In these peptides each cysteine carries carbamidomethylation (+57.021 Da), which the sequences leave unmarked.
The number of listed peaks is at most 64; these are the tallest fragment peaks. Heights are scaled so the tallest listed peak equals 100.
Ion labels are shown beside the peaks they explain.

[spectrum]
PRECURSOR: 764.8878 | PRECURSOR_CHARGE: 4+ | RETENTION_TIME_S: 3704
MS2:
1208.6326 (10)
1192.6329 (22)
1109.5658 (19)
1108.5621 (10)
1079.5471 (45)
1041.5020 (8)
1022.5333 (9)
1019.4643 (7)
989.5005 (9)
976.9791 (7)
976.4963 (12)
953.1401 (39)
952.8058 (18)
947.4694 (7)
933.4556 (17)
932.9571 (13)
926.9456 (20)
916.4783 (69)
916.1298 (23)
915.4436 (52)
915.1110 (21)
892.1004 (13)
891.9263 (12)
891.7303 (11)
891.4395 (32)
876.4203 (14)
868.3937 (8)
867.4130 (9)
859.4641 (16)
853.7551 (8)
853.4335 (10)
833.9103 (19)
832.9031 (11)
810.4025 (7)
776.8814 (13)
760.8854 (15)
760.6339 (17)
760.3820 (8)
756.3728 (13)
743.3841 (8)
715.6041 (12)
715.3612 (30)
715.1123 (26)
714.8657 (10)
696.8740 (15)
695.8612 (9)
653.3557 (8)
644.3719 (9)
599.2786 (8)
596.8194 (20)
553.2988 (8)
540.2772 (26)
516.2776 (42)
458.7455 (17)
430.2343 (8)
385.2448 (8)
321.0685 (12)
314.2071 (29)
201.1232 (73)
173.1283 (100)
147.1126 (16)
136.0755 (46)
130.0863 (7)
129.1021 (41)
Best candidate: not identified
Measured neutral mass: 3055.522 Da

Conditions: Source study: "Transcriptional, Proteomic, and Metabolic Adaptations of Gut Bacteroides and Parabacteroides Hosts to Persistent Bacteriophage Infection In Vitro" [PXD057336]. Digestion was done with trypsin. These are HCD spectra acquired on Orbitrap Exploris 480.